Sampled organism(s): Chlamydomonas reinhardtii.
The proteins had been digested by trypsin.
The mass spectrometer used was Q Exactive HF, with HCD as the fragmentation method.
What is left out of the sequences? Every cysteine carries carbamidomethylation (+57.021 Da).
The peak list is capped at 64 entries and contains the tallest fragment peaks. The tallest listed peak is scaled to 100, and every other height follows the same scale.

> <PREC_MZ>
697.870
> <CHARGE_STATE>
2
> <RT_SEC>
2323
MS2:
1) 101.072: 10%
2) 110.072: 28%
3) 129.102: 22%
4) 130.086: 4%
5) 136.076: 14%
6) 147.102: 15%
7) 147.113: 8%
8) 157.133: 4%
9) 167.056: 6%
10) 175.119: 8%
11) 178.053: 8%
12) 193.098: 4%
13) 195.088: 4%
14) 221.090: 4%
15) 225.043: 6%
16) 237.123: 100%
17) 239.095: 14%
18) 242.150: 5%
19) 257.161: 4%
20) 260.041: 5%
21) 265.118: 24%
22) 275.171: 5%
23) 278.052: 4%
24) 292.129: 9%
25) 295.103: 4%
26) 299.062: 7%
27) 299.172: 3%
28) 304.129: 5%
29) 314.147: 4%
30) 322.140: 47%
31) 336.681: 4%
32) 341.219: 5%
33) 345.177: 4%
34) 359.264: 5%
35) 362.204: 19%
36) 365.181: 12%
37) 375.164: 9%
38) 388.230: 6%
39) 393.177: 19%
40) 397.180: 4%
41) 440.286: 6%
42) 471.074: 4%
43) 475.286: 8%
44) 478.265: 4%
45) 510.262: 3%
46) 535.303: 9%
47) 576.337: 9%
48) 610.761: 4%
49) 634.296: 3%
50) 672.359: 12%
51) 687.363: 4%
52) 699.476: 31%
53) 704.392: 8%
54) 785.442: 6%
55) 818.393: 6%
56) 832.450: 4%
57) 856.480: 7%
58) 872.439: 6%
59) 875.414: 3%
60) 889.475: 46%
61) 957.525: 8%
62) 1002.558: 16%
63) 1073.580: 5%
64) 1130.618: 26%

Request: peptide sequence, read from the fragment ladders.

Given a precursor m/z of 697.870 and a charge of 2+, the neutral mass equals 1393.725 Da.

y-ion ladder, read starting at the C-terminus, from H2O plus a proton (19.018):
y1 147.113: +128.095 = K
y2 275.171: +128.058 = Q
y3 362.204: +87.033 = S
y4 475.286: +113.082 = L/I
y5 576.337: +101.051 = T
y6 704.392: +128.055 = Q
y7 832.450: +128.058 = Q
y8 889.475: +57.025 = G
y9 1002.558: +113.083 = L/I
y? 1130.618: +128.060 = a mass that would fit Q, or A + G
From the last y ion to the intact peptide (MH+): 264.11 = a mass that would fit T + Y

b series, N-terminal end first, starting from the mass of a proton (1.007):
b2 265.118: +264.111 = a mass that would fit T + Y
b3 322.140: +57.022 = G
b4 393.177: +71.037 = A

So far the sequence reads {264.111}GALGQQTLSQK, with masses in place of the unread parts. Mass does not tell L from I, so L stands for either.

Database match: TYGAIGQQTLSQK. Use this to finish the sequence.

264.111 Da is TY, whose residues add up to 264.111.
Peptide mass: 1393.720 Da (calculated).

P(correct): 99%
Ions assigned: Q immonium (101.072); y(1)-H2O (129.102); y(1)-NH3 (130.086); Y immonium (136.076); y(1) (147.113); a(2) (237.123); internal GAI (242.150); y(2)-H2O (257.161); b(2) (265.118); y(2) (275.171); internal YGA (292.129); internal IGQ (299.172); b(3)-H2O (304.129); internal GQQ (314.147); b(3) (322.140); y(3)-NH3 (345.177); y(3) (362.204); a(4) (365.181); b(4)-H2O (375.164); b(4) (393.177); y(4) (475.286); y(5) (576.337); y(6)-NH3 (687.363); y(6) (704.392); y(7) (832.450); y(8)-NH3 (872.439); y(8) (889.475); y(9) (1002.558); y(11) (1130.618)
Probable co-eluting peptide: KSENPEEEGHTALHFAAAR, charge 3, m/z 698.67; its peaks: y(1) (175.119); y(4) (388.230); y(6) (672.359); y(7) (785.442); y(8) (856.480); y(9) (957.525)